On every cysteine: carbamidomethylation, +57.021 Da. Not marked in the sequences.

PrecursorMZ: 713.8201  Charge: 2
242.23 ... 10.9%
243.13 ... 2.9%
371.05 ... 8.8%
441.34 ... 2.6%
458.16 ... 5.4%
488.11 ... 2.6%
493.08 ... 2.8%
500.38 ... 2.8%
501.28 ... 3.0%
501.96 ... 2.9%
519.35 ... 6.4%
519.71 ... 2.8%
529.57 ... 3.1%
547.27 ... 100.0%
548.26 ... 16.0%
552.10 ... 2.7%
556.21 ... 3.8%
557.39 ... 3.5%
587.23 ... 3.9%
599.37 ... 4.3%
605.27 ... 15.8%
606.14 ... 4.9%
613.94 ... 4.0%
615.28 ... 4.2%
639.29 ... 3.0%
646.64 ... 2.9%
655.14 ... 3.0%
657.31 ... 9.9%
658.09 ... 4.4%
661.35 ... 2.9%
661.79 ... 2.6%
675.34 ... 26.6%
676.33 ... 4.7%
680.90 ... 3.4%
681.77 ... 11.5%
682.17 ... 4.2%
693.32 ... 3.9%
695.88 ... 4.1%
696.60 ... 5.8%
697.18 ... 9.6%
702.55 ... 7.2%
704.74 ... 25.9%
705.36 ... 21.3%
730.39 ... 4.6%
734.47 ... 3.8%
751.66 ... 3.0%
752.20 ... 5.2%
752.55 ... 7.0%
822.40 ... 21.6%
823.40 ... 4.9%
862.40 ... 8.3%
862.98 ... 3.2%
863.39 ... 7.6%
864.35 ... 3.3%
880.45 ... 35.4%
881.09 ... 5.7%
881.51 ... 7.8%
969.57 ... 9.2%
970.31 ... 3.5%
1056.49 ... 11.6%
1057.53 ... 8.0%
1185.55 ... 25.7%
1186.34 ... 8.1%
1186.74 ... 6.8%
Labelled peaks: {"y4": 547.27, "b7": 880.45, "y5": 675.34, "precursor-H2O^2": 704.74, "y9": 1185.55, "y6": 822.40, "y4+i": 548.26, "b5": 605.27, "y8": 1056.49, "b2": 242.23, "y5-H2O or y10^2": 657.31, "y7": 969.57, "b3": 371.05, "b7-H2O": 862.40, "y8+i": 1057.53, "y6+i": 823.40, "b5+i": 606.14, "y5+i": 676.33, "b5-H2O": 587.23, "b6-H2O": 734.47, "b4-NH3": 441.34}
Peptide call: IQESFFQPCDR
Est. probability: 99%
Chemical formula: C62H91N17O20S | Calculated mass: 1425.6347 Da | Mass error: -6.3 ppm | Backbone bonds with an ion: 6 of 10 | Protein's organism: Prymnesium parvum | Order taken from the database: I1-Q2, P8-R11

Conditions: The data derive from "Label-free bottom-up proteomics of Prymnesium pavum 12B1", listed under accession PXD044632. organism=Prymnesium parvum. Protease: trypsin. Acquisition details: instrument Orbitrap Fusion, fragmentation CID. Fragment tolerance: 0.5 m/z.